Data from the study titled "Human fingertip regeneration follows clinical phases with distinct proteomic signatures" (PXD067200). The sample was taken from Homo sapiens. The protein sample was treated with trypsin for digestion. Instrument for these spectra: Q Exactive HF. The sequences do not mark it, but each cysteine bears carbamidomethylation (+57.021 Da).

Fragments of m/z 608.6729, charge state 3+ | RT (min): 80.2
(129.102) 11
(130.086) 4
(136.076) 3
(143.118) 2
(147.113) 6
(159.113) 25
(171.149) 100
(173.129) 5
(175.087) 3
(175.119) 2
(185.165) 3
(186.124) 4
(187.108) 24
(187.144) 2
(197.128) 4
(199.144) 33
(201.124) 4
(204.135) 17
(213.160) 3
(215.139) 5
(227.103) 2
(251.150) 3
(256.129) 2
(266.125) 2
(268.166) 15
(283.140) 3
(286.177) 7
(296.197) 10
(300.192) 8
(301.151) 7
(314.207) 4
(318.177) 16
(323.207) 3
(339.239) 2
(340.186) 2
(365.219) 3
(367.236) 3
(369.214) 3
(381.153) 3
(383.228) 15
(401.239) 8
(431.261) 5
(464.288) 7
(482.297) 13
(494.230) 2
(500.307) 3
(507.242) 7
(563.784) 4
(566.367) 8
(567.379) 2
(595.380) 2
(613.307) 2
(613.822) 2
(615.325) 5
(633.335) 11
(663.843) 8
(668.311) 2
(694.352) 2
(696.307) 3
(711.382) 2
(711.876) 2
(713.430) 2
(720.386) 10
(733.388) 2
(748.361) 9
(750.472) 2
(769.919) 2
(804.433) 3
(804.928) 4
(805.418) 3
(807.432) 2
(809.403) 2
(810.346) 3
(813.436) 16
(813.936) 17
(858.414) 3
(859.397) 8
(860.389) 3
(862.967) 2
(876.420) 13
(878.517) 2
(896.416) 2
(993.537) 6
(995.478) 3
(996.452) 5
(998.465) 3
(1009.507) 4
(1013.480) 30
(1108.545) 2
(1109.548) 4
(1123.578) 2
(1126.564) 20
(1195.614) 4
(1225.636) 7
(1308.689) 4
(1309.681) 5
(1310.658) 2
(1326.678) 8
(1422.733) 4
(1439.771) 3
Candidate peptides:
* VVSVLTVLHQDW[Oxidation]LNGK 0.90
Mods: oxidation on W12
Formula: C83H134N22O24
Monoisotopic mass: 1822.9941 Da
Share of listed intensity explained: 75%
Cleavages seen: 15 of 15
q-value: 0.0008
Observed mass: 1822.997 Da
Stretches of unproven order: none
Explained peaks: 129.102 y1-H2O, 130.086 y1-NH3, 147.113 y1, 171.149 a2, 173.129 int TV-CO, 185.165 int VL-CO, 186.124 y2-H2O, 187.108 y2-NH3, 187.144 int LT-CO, 197.128 int LT-H2O, 199.144 b2, 201.124 int TV, 204.135 y2, 213.160 int VL, 215.139 int LT, 251.150 int LH, 266.125 int HQ, 268.166 b3-H2O, 286.177 b3, 296.197 int VLT-H2O, 300.192 int SVL, 301.151 y3-NH3, 314.207 int VLT, 318.177 y3, 367.236 b4-H2O, 381.153 int HQD, 401.239 int SVLT, 431.261 y4, 507.242 y8 2+, 563.784 y9 2+, 633.335 y5, 663.843 y11 2+, 711.382 y12-H2O 2+, 711.876 y12-NH3 2+, 720.386 y12 2+, 748.361 y6, 769.919 y13 2+, 804.433 y14-H2O 2+, 804.928 y14-NH3 2+, 813.436 y14 2+, 813.936 y14 2+ isotope, 858.414 y7-H2O, 859.397 y7-NH3, 862.967 y15 2+, 876.420 y7, 995.478 y8-H2O, 996.452 y8-NH3, 1013.480 y8, 1108.545 y9-H2O, 1109.548 y9-NH3, 1126.564 y9, 1225.636 y10, 1326.678 y11, 1422.733 y12-NH3, 1439.771 y12